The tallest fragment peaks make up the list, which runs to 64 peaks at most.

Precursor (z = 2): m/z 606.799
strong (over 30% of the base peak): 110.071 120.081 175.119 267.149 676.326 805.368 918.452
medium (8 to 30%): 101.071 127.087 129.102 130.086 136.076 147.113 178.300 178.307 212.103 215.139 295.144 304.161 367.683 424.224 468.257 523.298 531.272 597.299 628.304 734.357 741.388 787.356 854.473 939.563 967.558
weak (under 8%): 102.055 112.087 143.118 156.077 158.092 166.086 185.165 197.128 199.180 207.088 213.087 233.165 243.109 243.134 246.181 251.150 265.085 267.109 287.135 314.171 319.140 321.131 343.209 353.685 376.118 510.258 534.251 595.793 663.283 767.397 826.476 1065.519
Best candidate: FFLEAATEER (0.99)
Modified residues: none; Calculated mass: 1211.5823 Da; Matched intensity: 48%; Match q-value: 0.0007
Peak identities: [(102.055, "Imm-E"), (112.087, "Imm-R-NH3"), (120.081, "Imm-F"), (158.092, "y1-NH3+"), (175.119, "y1+"), (215.139, "int(LE-CO)"), (243.134, "int(LE)"), (267.149, "a2+"), (287.135, "y2-NH3+"), (295.144, "b2+"), (304.161, "y2+"), (314.171, "int(LEA)"), (534.251, "y4+"), (676.326, "y6+"), (787.356, "y7-H2O+"), (805.368, "y7+"), (918.452, "y8+"), (1065.519, "y9+")]
Likely also present: DRNIELILVK [z=2] - y1+ 147.113, y2+ 246.181, b5+ 628.304, b6+ 741.388, b7+ 854.473, b8+ 967.558

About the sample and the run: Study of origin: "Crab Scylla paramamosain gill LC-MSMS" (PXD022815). In terms of species, the sample is from Scylla paramamosain. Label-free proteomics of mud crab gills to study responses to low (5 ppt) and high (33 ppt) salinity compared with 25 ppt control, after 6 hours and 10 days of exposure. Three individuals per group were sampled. Enzymatic digestion was performed using trypsin. The mass spectrometer used was Orbitrap Fusion Lumos, with HCD as the fragmentation method.